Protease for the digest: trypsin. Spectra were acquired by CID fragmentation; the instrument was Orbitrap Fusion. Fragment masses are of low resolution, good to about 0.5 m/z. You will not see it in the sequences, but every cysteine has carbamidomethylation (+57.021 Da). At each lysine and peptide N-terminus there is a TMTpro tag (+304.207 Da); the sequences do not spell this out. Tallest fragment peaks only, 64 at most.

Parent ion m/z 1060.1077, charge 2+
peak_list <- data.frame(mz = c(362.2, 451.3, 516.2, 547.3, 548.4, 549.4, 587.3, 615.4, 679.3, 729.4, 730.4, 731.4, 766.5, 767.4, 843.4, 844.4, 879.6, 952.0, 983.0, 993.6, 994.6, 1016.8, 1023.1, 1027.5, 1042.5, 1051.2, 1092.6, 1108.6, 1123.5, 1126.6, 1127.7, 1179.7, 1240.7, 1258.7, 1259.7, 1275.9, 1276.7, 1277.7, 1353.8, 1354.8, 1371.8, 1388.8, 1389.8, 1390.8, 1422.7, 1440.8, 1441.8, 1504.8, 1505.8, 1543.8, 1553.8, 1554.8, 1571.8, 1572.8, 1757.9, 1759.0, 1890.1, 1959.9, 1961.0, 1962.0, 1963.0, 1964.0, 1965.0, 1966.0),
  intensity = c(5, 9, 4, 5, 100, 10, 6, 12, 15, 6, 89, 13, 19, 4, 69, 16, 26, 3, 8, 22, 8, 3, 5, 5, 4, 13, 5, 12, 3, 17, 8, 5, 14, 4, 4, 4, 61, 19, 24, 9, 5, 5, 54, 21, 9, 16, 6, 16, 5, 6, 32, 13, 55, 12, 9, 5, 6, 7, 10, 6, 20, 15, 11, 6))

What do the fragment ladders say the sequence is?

Since the precursor at m/z 1060.1077 has charge 2+, its neutral mass is 2118.201 Da.

y series | from C-terminus | start H2O + H+ (19.018):
y1 451.3: +432.3 = K(+304.21)
y2 548.4: +97.1 = P
y3 679.3: +130.9 = M
y4 766.5: +87.2 = S
y6 993.6: +227.1 = tentatively A + R, or L/I + N, or Q + V, order unknown
y7 1092.6: +99.0 = V
y8 1179.7: +87.1 = S
y9 1276.7: +97.0 = P
y10 1389.8: +113.1 = L/I
y11 1504.8: +115.0 = D
y(n) 1757.9: +253.1 = tentatively P + R, order unknown
From the final y ion to the whole peptide (MH+): 361.3 = G with the terminal +304.21

Take a proton (1.007) as the start and read the b series from the N-terminus:
b1 362.2: +361.2 = G with the terminal +304.21
b3 516.2: +154.0 = tentatively G + P, order unknown
b4 615.4: +99.2 = V
b5 730.4: +115.0 = D
b6 843.4: +113.0 = L/I
b8 1027.5: +184.1 = tentatively A + L/I, or P + S, order unknown
b9 1126.6: +99.1 = V
b10 1240.7: +114.1 = N
b11 1353.8: +113.1 = L/I
b12 1440.8: +87.0 = S
b13 1571.8: +131.0 = M
From the final b ion to the whole peptide (MH+ minus water): 529.4 = tentatively K(+304.21) + P, order unknown

What the steps support is G[154.0 Da]VDLPSVNLSMPK; they leave the rest open. Mass does not tell L from I, so L stands for either.

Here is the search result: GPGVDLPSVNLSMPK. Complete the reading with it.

154.0: PG, 154.074 by calculation
Total: 2118.200 Da calculated, 2118.201 Da from the precursor.

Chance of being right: 0.99
Annotated peaks: b1 at 362.2, y1 at 451.3, b3 at 516.2, y7++ at 547.3, y2 at 548.4, y2 M+1 at 549.4, a4 at 587.3, b4 at 615.4, y3 at 679.3, b5 at 730.4, b5 M+1 at 731.4, y4 at 766.5, y4 M+1 at 767.4, b6 at 843.4, b6 M+1 at 844.4, y5 or y14++ at 879.6, y6 at 993.6, y6 M+1 at 994.6, b8 at 1027.5, p-H2O++ at 1051.2, y7 at 1092.6, b9-H2O at 1108.6, b9 at 1126.6, b9 M+1 at 1127.7, y8 at 1179.7, b10 at 1240.7, y9-H2O at 1258.7, y9-NH3 at 1259.7, y9 at 1276.7, y9 M+1 at 1277.7, b11 at 1353.8, b11 M+1 at 1354.8, y10-H2O at 1371.8, y10 at 1389.8, y10 M+1 at 1390.8, b12-H2O at 1422.7, b12 at 1440.8, b12 M+1 at 1441.8, y11 at 1504.8, y11 M+1 at 1505.8, a13 at 1543.8, b13-H2O at 1553.8, b13-H2O M+1 at 1554.8, b13 at 1571.8, b13 M+1 at 1572.8, y14 at 1757.9, y14 M+1 at 1759.0